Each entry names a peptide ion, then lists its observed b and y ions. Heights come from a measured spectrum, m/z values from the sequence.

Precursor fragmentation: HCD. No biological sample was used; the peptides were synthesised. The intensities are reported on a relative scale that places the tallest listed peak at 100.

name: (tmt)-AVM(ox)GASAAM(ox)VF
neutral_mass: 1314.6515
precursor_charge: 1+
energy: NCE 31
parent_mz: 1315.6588
mass_to_charge: [265.155, 301.207, 400.276, 412.190, 547.311, 604.333, 641.296, 675.370, 762.402, 833.439, 904.476, 1051.511, 1150.580]
I: [2, 63, 100, 4, 37, 25, 2, 60, 67, 75, 93, 30, 14]
ion: ["y(2)", "b(1)", "b(2)", "y(3)", "b(3)", "b(4)", "y(6)", "b(5)", "b(6)", "b(7)", "b(8)", "b(9)", "b(10)"]

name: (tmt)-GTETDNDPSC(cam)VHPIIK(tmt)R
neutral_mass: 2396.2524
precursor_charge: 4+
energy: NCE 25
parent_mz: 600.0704
mass_to_charge: [428.303, 479.285, 496.832, 517.282, 517.627, 546.366, 593.984, 618.330, 626.381, 669.898, 718.424, 733.357, 775.937, 847.399, 962.426]
I: [6, 83, 11, 17, 6, 6, 6, 11, 11, 22, 100, 22, 11, 6, 44]
ion: ["y(5)++", "y(10)+++", "y(6)++", "b(3)", "y(11)+++", "y(7)++", "y(13)+++", "b(4)", "y(8)++", "y(9)++", "y(10)++", "b(5)", "y(11)++", "b(6)", "b(7)"]

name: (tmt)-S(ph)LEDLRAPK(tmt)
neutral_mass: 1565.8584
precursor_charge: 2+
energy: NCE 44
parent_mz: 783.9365
mass_to_charge: [350.737, 376.276, 397.169, 407.279, 464.793, 473.328, 529.314, 544.366, 585.856, 700.467, 813.551, 928.578, 1057.620]
I: [2, 37, 2, 37, 3, 100, 2, 37, 2, 4, 45, 4, 2]
ion: ["y(4)++", "y(1)", "b(1)", "y(5)++", "y(6)++", "y(2)", "y(7)++", "y(3)", "y(8)++", "y(4)", "y(5)", "y(6)", "y(7)"]

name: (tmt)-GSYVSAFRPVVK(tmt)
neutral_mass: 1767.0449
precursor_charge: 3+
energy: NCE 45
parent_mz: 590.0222
mass_to_charge: [287.192, 336.236, 374.224, 376.276, 475.344, 523.340, 537.287, 549.301, 566.856, 574.413, 597.827, 616.390, 636.355, 647.361, 671.465, 697.922, 723.387, 741.438, 794.425, 827.566, 941.493, 1045.672, 1132.704, 1231.772]
I: [21, 2, 45, 81, 68, 2, 100, 7, 2, 23, 2, 2, 59, 3, 74, 2, 68, 4, 40, 2, 17, 1, 6, 2]
ion: ["b(1)", "y(4)++", "b(2)", "y(1)", "y(2)", "y(7)++", "b(3)", "b(8)++", "y(8)++", "y(3)", "b(9)++", "y(9)++", "b(4)", "b(10)++", "y(4)", "y(10)++", "b(5)", "y(11)++", "b(6)", "y(5)", "b(7)", "y(7)", "y(8)", "y(9)"]

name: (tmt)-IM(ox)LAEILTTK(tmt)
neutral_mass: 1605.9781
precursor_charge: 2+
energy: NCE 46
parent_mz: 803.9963
mass_to_charge: [343.254, 376.276, 477.323, 490.290, 578.371, 603.374, 674.411, 691.455, 803.453, 804.539, 916.538, 933.582, 1004.619, 1117.703, 1130.669]
I: [100, 64, 51, 24, 49, 8, 7, 31, 12, 11, 3, 6, 7, 2, 3]
ion: ["b(1)", "y(1)", "y(2)", "b(2)", "y(3)", "b(3)", "b(4)", "y(4)", "b(5)", "y(5)", "b(6)", "y(6)", "y(7)", "y(8)", "b(8)"]

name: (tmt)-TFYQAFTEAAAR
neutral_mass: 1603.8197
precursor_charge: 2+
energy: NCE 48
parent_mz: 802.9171
mass_to_charge: [175.119, 246.156, 317.193, 331.218, 388.230, 478.286, 517.273, 618.321, 641.350, 765.389, 769.408, 836.426, 840.445, 964.485, 987.514, 1088.561, 1127.548]
I: [100, 13, 12, 93, 48, 72, 6, 5, 51, 4, 47, 5, 31, 3, 4, 2, 3]
ion: ["y(1)", "y(2)", "y(3)", "b(1)", "y(4)", "b(2)", "y(5)", "y(6)", "b(3)", "y(7)", "b(4)", "y(8)", "b(5)", "y(9)", "b(6)", "b(7)", "y(10)"]

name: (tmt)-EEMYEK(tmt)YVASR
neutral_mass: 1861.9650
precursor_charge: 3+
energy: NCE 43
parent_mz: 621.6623
mass_to_charge: [175.119, 262.151, 333.188, 359.213, 432.257, 476.793, 488.255, 541.314, 595.320, 619.296, 622.845, 634.833, 688.366, 716.365, 752.887, 765.899, 782.359, 801.418, 844.934, 911.402, 952.578, 1244.684]
I: [100, 18, 24, 45, 16, 17, 82, 3, 19, 59, 8, 79, 15, 41, 12, 13, 25, 4, 10, 33, 5, 5]
ion: ["y(1)", "y(2)", "y(3)", "b(1)", "y(4)", "y(6)++", "b(2)", "y(7)++", "y(5)", "b(3)", "y(8)++", "b(6)++", "y(9)++", "b(7)++", "y(10)++", "b(8)++", "b(4)", "b(9)++", "b(10)++", "b(5)", "y(6)", "y(8)"]

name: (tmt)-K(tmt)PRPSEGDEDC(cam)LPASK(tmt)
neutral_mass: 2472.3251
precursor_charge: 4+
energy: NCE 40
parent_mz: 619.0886
mass_to_charge: [294.218, 316.202, 376.276, 385.241, 420.795, 442.591, 463.308, 485.605, 523.947, 534.345, 577.291, 587.428, 605.869, 631.398, 663.383, 727.904, 744.482, 785.417, 840.582, 865.433, 921.975, 1569.827]
I: [3, 23, 17, 1, 4, 28, 60, 8, 46, 53, 2, 11, 3, 100, 49, 14, 2, 100, 1, 11, 1, 1]
ion: ["b(1)++", "y(4)++", "y(1)", "b(6)+++", "b(3)++", "b(8)+++", "y(2)", "b(9)+++", "b(10)+++", "y(3)", "b(11)+++", "b(1)", "b(7)++", "y(4)", "b(8)++", "b(9)++", "y(5)", "b(10)++", "b(3)", "b(11)++", "b(12)++", "b(10)"]

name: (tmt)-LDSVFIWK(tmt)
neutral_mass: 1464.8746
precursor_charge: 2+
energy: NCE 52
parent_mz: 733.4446
mass_to_charge: [343.254, 376.276, 458.281, 545.313, 562.355, 644.382, 675.439, 791.450, 822.508]
I: [30, 29, 100, 68, 16, 27, 3, 10, 1]
ion: ["b(1)", "y(1)", "b(2)", "b(3)", "y(2)", "b(4)", "y(3)", "b(5)", "y(4)"]

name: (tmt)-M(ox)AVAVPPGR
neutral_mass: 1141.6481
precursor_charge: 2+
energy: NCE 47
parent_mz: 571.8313
mass_to_charge: [175.119, 232.140, 329.193, 377.206, 426.246, 448.243, 525.314, 547.311, 596.352, 618.348, 695.420, 717.417, 766.457]
I: [84, 4, 17, 11, 100, 8, 11, 14, 21, 24, 16, 6, 36]
ion: ["y(1)", "y(2)", "y(3)", "b(1)", "y(4)", "b(2)", "y(5)", "b(3)", "y(6)", "b(4)", "y(7)", "b(5)", "y(8)"]

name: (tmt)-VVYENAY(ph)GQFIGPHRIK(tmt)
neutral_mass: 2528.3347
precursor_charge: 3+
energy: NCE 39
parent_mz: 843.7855
mass_to_charge: [323.234, 329.239, 376.276, 391.764, 428.307, 440.290, 468.801, 489.360, 525.343, 591.370, 598.877, 645.461, 662.906, 691.417, 720.413, 834.456, 848.450, 879.573, 905.493, 936.594, 1049.678, 1196.747, 1333.603, 1381.827, 1480.671]
I: [3, 100, 40, 1, 59, 8, 21, 20, 8, 23, 6, 5, 2, 4, 22, 15, 2, 7, 13, 18, 6, 4, 2, 3, 1]
ion: ["y(3)++", "b(1)", "y(1)", "y(4)++", "b(2)", "y(5)++", "y(6)++", "y(2)", "y(7)++", "b(3)", "y(8)++", "y(3)", "y(9)++", "y(10)++", "b(4)", "b(5)", "y(12)++", "y(5)", "b(6)", "y(6)", "y(7)", "y(8)", "b(9)", "y(10)", "b(10)"]

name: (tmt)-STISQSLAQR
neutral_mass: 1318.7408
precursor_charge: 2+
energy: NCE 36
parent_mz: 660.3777
mass_to_charge: [175.119, 303.178, 317.202, 374.215, 418.250, 531.334, 574.331, 618.366, 702.389, 746.425, 789.421, 833.457, 902.505, 946.541, 1003.553, 1017.578, 1145.636]
I: [100, 7, 24, 12, 31, 39, 12, 27, 10, 31, 46, 75, 31, 30, 38, 37, 31]
ion: ["y(1)", "y(2)", "b(1)", "y(3)", "b(2)", "b(3)", "y(5)", "b(4)", "y(6)", "b(5)", "y(7)", "b(6)", "y(8)", "b(7)", "y(9)", "b(8)", "b(9)"]